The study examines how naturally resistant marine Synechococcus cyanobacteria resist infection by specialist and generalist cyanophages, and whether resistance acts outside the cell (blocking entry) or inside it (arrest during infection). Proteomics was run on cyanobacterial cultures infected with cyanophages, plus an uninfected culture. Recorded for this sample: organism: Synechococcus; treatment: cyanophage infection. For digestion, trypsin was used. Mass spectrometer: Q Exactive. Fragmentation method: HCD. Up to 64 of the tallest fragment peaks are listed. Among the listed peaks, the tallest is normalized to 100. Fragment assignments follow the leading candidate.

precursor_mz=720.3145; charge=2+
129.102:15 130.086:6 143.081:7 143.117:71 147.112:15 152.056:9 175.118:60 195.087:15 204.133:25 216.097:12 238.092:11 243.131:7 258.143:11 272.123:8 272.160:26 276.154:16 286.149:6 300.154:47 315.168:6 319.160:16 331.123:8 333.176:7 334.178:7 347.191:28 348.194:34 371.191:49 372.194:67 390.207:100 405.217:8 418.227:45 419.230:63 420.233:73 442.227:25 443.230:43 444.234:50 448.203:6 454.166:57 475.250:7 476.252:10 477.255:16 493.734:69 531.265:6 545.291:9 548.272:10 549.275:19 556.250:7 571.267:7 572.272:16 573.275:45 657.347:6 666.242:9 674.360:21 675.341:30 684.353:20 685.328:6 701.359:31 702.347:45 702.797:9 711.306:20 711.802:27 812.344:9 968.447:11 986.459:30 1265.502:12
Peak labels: 493.734 -> y8^2+, 175.118 -> y1, 454.166 -> b5, 986.459 -> y8, 711.802 -> precursor-NH3^2+, 711.306 -> precursor-H2O^2+, 195.087 -> b2, 1265.502 -> b12, 968.447 -> y8-H2O, 666.242 -> b7
Best candidate: GHSGDPDNDRVDR, strong
Explained intensity: 20% | Cleavages seen: 4 of 12 | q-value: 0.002 | Measured neutral mass: 1438.614 Da | Order not fixed by the main ion series: G1-H2, S3-D5, P6-D7, N8-D12